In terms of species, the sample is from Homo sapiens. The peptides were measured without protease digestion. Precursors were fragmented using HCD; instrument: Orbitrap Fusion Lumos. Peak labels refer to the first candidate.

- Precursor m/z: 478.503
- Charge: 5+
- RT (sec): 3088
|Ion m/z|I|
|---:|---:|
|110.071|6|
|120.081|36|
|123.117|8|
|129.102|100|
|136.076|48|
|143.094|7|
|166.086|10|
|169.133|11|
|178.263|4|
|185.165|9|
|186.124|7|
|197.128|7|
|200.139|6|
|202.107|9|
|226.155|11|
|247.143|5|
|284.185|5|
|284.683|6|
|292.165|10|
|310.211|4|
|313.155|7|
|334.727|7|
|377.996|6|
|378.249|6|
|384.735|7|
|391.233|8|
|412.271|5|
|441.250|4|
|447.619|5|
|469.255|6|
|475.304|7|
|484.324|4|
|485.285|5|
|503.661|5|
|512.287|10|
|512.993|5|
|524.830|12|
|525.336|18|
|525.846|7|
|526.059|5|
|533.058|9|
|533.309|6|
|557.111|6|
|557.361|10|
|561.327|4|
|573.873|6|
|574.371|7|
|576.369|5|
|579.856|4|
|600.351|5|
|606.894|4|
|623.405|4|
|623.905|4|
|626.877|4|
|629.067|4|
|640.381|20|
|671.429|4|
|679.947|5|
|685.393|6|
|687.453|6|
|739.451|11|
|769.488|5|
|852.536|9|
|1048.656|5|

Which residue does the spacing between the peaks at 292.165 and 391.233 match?
For a gap of 99.068, the match is valine (V), with residue mass 99.068.

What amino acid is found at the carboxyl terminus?
Phenylalanine, F.

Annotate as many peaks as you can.
120.08 is F immonium, 136.08 is Y immonium, 166.09 is y1, 292.17 is b2, 310.21 is int PVI, 313.16 is y2, 391.23 is b3, 441.25 is y3, 447.62 is b12^3+, 475.30 is int KAKF, 512.29 is y4, 512.99 is b14^3+, 524.83 is y9^2+, 606.89 is b11^2+, 629.07 is y17^3+, 640.38 is y5, 671.43 is b6-H2O, 739.45 is y6, 852.54 is y7, 1048.66 is y9

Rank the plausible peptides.
YKVLGKGKLPKQPVIVKAKFF (secure, 99%)

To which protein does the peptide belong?
Large ribosomal subunit protein uL15 (RPL27A, P46776), residues 109 to 129.